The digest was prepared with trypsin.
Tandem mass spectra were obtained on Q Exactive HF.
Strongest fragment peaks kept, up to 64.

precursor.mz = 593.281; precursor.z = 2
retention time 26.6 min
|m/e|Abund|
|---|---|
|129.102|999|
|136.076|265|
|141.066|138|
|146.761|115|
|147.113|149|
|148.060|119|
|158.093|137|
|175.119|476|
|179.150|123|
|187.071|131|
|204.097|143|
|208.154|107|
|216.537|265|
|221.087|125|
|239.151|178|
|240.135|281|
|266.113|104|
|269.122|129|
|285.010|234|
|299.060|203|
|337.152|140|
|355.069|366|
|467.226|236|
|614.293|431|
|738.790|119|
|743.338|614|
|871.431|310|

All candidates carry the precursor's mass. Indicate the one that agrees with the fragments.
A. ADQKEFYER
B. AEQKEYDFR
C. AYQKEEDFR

The peptide is ADQKEFYER (A).

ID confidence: confident
Ion assignments: y1 175.119, y3 467.226, y4 614.293, y5 743.338, y6 871.431, b2 187.071, y1-NH3 158.093, Y immonium 136.076